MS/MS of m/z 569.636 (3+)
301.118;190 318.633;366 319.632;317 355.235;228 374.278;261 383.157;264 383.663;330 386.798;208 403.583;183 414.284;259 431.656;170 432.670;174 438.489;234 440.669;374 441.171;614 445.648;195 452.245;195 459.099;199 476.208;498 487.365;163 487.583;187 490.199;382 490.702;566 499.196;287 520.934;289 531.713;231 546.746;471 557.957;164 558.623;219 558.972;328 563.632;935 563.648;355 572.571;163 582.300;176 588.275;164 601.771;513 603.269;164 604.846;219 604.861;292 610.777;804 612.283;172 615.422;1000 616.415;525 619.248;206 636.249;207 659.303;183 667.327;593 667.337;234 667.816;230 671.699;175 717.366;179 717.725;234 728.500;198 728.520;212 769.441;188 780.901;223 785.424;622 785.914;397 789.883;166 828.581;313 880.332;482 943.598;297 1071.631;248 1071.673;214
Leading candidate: HTMEHEDVIQIVKK [firm, 99%]
Modifications: none
Chemical formula: C74H123N21O23S
Calculated mass: 1705.8821 Da
Bonds covered: 10 of 13
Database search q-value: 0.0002
Protein's organism: Mus musculus
Residues whose order the peaks leave open: T2-E4, V12-K13
Fragment annotation: y(3) at 374.278, y(4) at 487.365, y(5) at 615.422, y(6) at 728.500, y(7)^2 at 414.284, y(9) at 1071.631, y(10)^2 at 604.861, y(13)^2 at 785.424, b(4) at 499.196, b(5) at 636.249, b(5)^2 at 318.633, b(6)^2 at 383.157, b(7) at 880.332, b(7)^2 at 440.669, b(8)^2 at 490.199, b(9)^2 at 546.746, b(10)^2 at 610.777, b(11)^2 at 667.327, b(13)^2 at 780.901, b(7)-H2O^2 at 431.656, b(10)-H2O^2 at 601.771, prec-H2O^3 at 563.632, internal IQI at 355.235

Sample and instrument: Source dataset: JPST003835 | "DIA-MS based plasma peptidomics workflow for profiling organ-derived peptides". This sample is of Mus musculus origin. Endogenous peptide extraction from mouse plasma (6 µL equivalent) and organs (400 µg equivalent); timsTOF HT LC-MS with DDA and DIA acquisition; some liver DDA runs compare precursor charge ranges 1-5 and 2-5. Conditions of this sample: material: liver; extract: endogenous peptide extract. Which protease was used? None; the peptides were measured undigested. Mass spectrometer: timsTOF HT.